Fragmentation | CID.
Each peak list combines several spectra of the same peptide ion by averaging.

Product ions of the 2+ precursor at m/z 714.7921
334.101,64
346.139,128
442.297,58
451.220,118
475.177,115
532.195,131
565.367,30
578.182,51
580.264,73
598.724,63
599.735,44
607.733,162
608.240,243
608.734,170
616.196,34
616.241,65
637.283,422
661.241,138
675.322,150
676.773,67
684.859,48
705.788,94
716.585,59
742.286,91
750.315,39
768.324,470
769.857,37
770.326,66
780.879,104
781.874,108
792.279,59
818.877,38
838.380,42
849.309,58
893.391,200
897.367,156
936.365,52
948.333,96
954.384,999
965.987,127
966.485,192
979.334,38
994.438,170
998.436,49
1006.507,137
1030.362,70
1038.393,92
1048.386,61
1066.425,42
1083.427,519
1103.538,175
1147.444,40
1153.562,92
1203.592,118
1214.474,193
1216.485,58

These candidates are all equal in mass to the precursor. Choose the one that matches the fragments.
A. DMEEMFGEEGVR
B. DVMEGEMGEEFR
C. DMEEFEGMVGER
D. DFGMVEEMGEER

Answer: B

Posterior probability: 99%
Matched peaks: 954.384 is y8; 1083.427 is y9; 768.324 is y6; 637.283 is y5; 608.240 is y10++ M+1; 1214.474 is y10; 608.734 is y10++ M+2; 607.733 is y10++; 897.367 is y7; 661.241 is b6; 532.195 is b5; 346.139 is b3; 451.220 is y3; 475.177 is b4; 705.788 is precursor-H2O++; 580.264 is y4; 598.724 is y10-H2O++; 792.279 is b7; 849.309 is b8; 936.365 is y8-H2O; 750.315 is y6-H2O